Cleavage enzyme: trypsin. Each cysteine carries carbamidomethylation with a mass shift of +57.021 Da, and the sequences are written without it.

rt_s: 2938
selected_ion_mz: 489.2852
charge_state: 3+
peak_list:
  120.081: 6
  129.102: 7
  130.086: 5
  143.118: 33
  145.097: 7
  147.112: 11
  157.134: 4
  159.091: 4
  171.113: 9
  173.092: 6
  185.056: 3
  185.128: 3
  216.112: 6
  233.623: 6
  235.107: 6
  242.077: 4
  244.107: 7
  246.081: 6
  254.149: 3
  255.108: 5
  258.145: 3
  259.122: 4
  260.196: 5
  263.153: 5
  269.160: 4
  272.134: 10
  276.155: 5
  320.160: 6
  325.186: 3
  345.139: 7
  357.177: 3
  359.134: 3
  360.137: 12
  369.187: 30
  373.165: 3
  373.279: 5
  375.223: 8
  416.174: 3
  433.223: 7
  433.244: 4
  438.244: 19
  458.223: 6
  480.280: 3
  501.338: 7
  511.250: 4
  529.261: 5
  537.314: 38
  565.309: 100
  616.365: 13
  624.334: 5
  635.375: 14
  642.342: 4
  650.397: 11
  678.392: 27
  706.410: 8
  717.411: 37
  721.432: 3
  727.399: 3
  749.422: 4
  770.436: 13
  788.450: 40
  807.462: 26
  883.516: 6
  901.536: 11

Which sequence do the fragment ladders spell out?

For the precursor at m/z 489.2852 in charge state 3+, the neutral mass is 1464.834 Da.

Starting from water plus a proton (19.018), the y series reads from the C-terminus:
y1 147.112: +128.094 = K
y2 260.196: +113.084 = L/I
y3 373.279: +113.083 = L/I
y4 501.338: +128.059 = Q
y5 616.365: +115.027 = D
y6 717.411: +101.046 = T
y7 788.450: +71.039 = A
y8 901.536: +113.086 = L/I
Last y ion to MH+: 564.31 = unidentified residues

b ions in order from the N-terminus, measured from a proton (1.007):
b2 272.134: +271.127 = possibly D + R
b3 369.187: +97.053 = P
b5 565.309: +196.122 = possibly P + V
b6 678.392: +113.083 = L/I
b7 749.422: +71.030 = A

Partial sequence: <gap 271.127>P<gap 196.122>LATDQLLK. Leu and Ile weigh the same, so both are written L.

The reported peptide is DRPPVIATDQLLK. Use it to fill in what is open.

DR accounts for the 271.127 gap (calc. 271.128).
PV accounts for the 196.122 gap (calc. 196.121).
Peptide mass: 1464.830 Da (calculated).

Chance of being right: 99%
Peak labels: y1-H2O = 129.102, y1-NH3 = 130.086, AT-CO internal = 145.097, y1 = 147.112, IA-CO internal = 157.134, AT internal = 173.092, IA internal = 185.128, b4^2+ = 233.623, b2-NH3 = 255.108, y2 = 260.196, b2 = 272.134, TDQ internal = 345.139, DQL internal = 357.177, b3 = 369.187, y3 = 373.279, ATDQ internal = 416.174, TDQL internal = 458.223, y4 = 501.338, a5 = 537.314, b5 = 565.309, y5 = 616.365, a6 = 650.397, b6 = 678.392, y6 = 717.411, a7 = 721.432, b7 = 749.422, y7-H2O = 770.436, y7 = 788.450, y8-H2O = 883.516, y8 = 901.536
Apparently also in the isolation window: GITAFIVEK (2+, m/z 489.29): b2 = 171.113, y2 = 276.155, y3 = 375.223, y5 = 635.375, y6 = 706.410, y7 = 807.462